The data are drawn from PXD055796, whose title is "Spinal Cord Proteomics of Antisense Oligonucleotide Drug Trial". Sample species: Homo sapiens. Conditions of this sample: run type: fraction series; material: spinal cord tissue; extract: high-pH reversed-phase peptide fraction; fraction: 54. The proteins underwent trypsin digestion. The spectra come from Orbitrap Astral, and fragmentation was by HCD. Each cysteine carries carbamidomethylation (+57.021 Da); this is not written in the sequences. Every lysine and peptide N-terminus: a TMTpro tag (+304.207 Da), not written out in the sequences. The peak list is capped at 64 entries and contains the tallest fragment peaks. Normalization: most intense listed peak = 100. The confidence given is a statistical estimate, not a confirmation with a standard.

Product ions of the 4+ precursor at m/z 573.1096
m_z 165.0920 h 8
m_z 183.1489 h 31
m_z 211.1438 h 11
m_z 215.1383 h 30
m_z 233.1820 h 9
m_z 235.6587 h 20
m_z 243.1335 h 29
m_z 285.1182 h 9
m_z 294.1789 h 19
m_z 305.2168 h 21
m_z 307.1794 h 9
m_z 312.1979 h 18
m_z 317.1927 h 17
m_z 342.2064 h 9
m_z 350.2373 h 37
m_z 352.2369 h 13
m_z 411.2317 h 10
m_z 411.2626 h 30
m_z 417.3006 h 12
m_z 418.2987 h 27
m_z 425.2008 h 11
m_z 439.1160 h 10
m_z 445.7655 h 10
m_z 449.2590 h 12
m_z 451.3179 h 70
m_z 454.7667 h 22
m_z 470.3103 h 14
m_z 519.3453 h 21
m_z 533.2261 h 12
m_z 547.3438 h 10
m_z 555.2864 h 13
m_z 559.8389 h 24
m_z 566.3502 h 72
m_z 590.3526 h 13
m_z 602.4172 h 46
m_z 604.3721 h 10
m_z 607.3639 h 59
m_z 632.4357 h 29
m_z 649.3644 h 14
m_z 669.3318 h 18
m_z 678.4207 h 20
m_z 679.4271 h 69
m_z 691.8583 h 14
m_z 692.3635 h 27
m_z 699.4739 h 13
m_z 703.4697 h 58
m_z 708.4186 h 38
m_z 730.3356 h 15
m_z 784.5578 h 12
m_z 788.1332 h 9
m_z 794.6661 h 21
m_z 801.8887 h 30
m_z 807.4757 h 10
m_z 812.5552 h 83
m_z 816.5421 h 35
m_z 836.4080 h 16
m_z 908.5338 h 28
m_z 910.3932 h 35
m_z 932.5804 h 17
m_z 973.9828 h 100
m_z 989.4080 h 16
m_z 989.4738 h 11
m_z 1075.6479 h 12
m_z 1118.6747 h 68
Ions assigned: y4 470.3103, y4^2+ 235.6587, y5 +H 607.3639, y6 +T 708.4186, y7 +V 807.4757, y8 +T 908.5338, y8^2+ 454.7667, y10 +PL 1118.6747, y10^2+ 559.8389, y11^3+ +I 411.2626, b1 +I 418.2987, b2 +T 519.3453, b3 +I 632.4357, b4 +A 703.4697, b5 +L 816.5421, y5-17 590.3526, y8-18^2+ 445.7655, int. PLTVTH 649.3644, whole tag 305.2168
Possible sequences: {"ITIALLEIPLTVTHPVVR": 0.99}
Theoretical neutral mass: 2288.4156 Da
Bond coverage: 12 of 17
Protein match: Alpha-2-macroglobulin (A2M, P01023)
Location: 1105-1122
Protein's organism: Homo sapiens
Cleavage: one end was not made by the enzyme
Order taken from the database: L6-E7, P9-L10, P15-R18